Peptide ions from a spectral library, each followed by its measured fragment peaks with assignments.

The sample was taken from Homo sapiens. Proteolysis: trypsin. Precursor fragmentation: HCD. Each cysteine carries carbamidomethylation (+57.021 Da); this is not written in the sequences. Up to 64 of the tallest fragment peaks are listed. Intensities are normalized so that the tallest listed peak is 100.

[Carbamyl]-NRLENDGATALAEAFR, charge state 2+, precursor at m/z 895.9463
175.119 10 y1
254.124 1
297.129 4 b2-NH3
305.160 4 y2-NH3
314.156 4 b2
322.186 1 y2
365.193 1
376.196 2 y3-NH3
393.183 1
393.226 14 y3
410.213 3 b3-NH3
539.260 3 b4-NH3
543.252 1 b10^2
556.284 6 b4
576.316 1
593.301 4 y5
688.339 1
706.385 3 y6
742.347 5
768.322 10 b6-NH3
777.424 3 y7
785.354 33 b6
817.410 1 y15^2
865.419 2
865.924 7
874.440 53
878.468 6 y8
878.924 3
879.915 1
886.939 4 precursor-H2O^2
887.431 100 precursor-NH3^2
949.492 3 y9
950.512 1
1006.533 54 y10
1014.464 3 b9
1050.478 1
1068.480 1 b10-NH3
1085.494 4 b10
1103.542 1 y11-H2O
1104.538 1 y11-NH3
1121.548 3 y11
1198.599 1 b11
1199.588 2
1235.598 11 y12
1269.625 2 b12
1346.615 1 y13-H2O
1355.646 3
1356.629 1
1364.648 5 y13
1365.670 5
1381.641 3 b13-NH3
1398.655 6 b13
1470.703 1
1477.718 5 y14
1478.745 6
1573.736 1
1600.747 2
1616.777 4 b15
1617.771 4 b15 isotope
1635.817 1
Assignment confidence: firm